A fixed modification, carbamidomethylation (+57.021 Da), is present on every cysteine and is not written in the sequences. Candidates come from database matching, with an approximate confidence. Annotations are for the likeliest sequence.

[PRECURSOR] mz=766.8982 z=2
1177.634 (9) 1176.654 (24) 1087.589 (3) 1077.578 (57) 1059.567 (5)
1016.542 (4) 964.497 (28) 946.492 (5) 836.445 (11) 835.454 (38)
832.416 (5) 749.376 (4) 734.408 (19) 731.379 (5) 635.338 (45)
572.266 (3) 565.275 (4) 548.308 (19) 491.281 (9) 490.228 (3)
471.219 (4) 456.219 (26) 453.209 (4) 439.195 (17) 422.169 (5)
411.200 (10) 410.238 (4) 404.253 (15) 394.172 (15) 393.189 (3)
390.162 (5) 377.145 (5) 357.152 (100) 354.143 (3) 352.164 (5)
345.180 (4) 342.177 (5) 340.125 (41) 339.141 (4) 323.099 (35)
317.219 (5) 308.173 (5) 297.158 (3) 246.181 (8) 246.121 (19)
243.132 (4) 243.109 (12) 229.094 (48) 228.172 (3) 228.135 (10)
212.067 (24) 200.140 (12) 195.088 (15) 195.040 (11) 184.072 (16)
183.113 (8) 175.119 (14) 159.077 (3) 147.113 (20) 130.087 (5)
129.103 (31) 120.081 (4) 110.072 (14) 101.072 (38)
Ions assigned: [(147.113, "y1+ +K"), (246.181, "y2+ +V"), (317.219, "y3+ +A"), (404.253, "y4+ +S"), (491.281, "y5+ +S"), (548.308, "y6+ +G"), (635.338, "y7+ +S"), (734.408, "y8+ +V"), (835.454, "y9+ +T"), (964.497, "y10+ +E"), (1077.578, "y11+ +L"), (1176.654, "y12+ +V"), (229.094, "b2+ +NN"), (357.152, "b3+ +Q"), (456.219, "b4+ +V"), (129.103, "y1-H2O+"), (130.087, "y1-NH3+"), (228.172, "y2-H2O+"), (946.492, "y10-H2O+"), (1059.567, "y11-H2O+"), (212.067, "b2-NH3+"), (339.141, "b3-H2O+"), (340.125, "b3-NH3+"), (439.195, "b4-NH3+"), (159.077, "internal SA"), (200.140, "internal QV-CO"), (228.135, "internal QV"), (243.109, "internal NQ"), (342.177, "internal NQV"), (345.180, "internal TVSG"), (101.072, "imm(Q)")]
Likeliest peptide: NNQVLETVSGSSAVK, 99%
Modified residues: none; Share of listed intensity explained: 72%; From protein: Thioredoxin (NCU09803, Q7SDJ8)

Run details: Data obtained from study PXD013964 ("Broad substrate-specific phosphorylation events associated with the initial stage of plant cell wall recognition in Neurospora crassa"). In terms of species, the sample is from Neurospora crassa. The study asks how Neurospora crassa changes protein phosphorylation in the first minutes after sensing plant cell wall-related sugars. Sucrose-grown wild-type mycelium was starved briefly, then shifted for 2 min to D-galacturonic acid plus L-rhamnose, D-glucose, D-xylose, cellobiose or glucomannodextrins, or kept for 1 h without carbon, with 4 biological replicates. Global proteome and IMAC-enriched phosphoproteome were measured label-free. The sample: strain: FGSC 2489; genotype: wild type; medium: Vogel's salts, pre-grown on 2% sucrose; treatment: D-galacturonic acid + L-rhamnose; dose: 1 mM each; time: 2 minute. Digestion of the proteins employed trypsin. Data acquired on Q Exactive.